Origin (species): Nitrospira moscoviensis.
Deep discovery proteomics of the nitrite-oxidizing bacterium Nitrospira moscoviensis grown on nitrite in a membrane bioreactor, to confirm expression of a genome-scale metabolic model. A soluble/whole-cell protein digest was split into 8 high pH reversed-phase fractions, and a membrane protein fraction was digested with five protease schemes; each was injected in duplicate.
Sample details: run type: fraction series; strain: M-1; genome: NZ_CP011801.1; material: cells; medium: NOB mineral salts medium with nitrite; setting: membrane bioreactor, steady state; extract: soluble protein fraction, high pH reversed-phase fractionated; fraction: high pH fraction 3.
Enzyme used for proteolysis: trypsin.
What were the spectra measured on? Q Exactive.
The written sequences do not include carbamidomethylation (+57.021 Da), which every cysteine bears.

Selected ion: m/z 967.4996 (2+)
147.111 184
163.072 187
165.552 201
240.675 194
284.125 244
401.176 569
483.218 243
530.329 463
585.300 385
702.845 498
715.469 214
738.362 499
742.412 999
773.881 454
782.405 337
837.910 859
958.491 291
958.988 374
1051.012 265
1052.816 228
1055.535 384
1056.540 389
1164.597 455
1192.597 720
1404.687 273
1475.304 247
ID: REDAIATGLQHPDAAQLK
Reliability: 99%
Runners-up: nothing close
PTMs: none | Formula: C82H136N26O28 | Monoisotopic mass: 1933.0017 Da | Error: -8.8 ppm | Share of listed intensity explained: 77% | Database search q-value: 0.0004 | Protein: RND efflux system, membrane fusion protein (NITMOv2_0024, A0A0K2G6A9) | Protein positions: 231-248 | Organism: Nitrospira moscoviensis
Peak annotations: 147.111: y1 +K, 530.329: y5, 742.412: y7 +PD, 401.176: b3 +RED, 585.300: b5 +AI, 1055.535: b10, 1192.597: b11 +H, 1404.687: b13 +PD, 702.845: b13^2, 738.362: b14^2 +A, 773.881: b15^2 +A, 837.910: b16^2 +Q, 958.491: parent-H2O^2, 958.988: parent-NH3^2, 284.125: internal PDA, 483.218: internal PDAAQ, 1056.540: b10+i